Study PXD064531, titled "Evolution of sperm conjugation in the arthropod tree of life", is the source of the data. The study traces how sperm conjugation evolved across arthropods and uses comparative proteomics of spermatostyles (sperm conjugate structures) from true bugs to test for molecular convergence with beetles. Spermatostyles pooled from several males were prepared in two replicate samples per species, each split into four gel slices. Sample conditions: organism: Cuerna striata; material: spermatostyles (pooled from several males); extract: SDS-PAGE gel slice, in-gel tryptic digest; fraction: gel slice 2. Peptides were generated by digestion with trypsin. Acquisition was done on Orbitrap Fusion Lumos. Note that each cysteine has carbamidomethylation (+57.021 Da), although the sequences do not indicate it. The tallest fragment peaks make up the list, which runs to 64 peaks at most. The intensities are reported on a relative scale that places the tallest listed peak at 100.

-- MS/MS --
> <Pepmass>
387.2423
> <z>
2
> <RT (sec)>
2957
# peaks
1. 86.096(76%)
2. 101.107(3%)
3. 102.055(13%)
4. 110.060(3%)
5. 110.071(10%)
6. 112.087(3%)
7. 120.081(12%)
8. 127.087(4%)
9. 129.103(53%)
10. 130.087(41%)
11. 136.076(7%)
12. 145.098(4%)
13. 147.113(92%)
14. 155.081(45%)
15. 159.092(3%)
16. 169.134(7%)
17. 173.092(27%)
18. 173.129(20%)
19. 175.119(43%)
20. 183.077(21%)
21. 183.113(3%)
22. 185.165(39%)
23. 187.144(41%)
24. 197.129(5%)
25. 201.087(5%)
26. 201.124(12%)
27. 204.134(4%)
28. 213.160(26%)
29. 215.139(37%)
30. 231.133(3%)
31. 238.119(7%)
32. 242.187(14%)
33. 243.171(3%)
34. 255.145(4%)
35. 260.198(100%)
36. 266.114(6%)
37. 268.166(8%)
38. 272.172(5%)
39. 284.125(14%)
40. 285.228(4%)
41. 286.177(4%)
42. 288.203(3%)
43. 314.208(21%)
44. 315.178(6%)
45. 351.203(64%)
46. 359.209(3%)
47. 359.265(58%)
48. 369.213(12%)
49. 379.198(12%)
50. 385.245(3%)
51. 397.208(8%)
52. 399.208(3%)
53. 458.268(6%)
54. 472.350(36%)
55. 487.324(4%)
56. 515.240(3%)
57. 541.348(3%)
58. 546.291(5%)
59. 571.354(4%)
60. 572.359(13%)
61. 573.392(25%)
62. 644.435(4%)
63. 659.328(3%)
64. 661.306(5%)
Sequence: EATLVLK, probability 0.99
Molecular formula: C35H64N8O11 | Calculated monoisotopic mass: 772.4695 Da | Error: +0.8 ppm | Share of listed intensity explained: 66% | Bond coverage: 6 of 6 | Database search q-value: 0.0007 | Protein: Pseudouridine-5'-phosphatase (g.14114, A0A1B6G3U6) | Precursor neutral mass: 772.470 Da | Stretches of unproven order: none
Identified fragments:
immonium L/I	86.096
immonium K	101.107
a1	102.055
y1-18	129.103
y1-17	130.087
y1	147.113
a2	173.092
b2-18	183.077
internal-LV-28	185.165
internal-TL-28	187.144
internal-TL-18	197.129
b2	201.087
internal-LV	213.160
internal-TL	215.139
y2-18	242.187
y2-17	243.171
y2	260.198
internal-ATL-18	268.166
b3-18	284.125
internal-ATL	286.177
y6-17^2	314.208
y3	359.265
internal-ATLV	385.245
b4-18	397.208
y4	472.350
y6	644.435